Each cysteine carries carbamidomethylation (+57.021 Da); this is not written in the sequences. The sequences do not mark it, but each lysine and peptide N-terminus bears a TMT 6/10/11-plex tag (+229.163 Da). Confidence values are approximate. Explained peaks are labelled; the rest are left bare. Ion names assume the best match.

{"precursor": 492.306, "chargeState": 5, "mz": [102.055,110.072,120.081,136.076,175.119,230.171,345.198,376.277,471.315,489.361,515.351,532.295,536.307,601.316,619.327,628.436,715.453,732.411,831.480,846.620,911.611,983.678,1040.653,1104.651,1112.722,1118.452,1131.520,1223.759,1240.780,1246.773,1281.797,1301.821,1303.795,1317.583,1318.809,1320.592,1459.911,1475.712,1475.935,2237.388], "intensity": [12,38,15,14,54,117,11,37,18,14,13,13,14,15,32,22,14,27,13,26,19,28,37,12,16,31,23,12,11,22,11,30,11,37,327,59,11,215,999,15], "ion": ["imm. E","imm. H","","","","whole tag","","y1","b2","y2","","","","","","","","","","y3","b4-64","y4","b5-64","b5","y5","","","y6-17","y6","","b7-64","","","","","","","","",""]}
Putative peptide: QIM(ox)KEIQEHKIK (prob. 90%)
PTMs: oxidation on M3 | Intensity explained: 17% | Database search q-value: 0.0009 | Organism: Homo sapiens | Stretches of unproven order: Q1-I2, M3-E5

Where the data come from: Taxon: Homo sapiens. Sample conditions: strain: iPSC line with NKX2-1 GFP and SFTPC tdTomato reporters; material: iPSC-derived alveolar epithelial type 2 cells; genotype: doxycycline-inducible KRAS G12D in AAVS1; extract: whole proteome; tmt mix: doxycycline vs vehicle. Cleavage enzyme: trypsin. Instrument = Q Exactive HF-X. Fragment peaks have been charge-reduced to 1+ wherever their charge could be determined.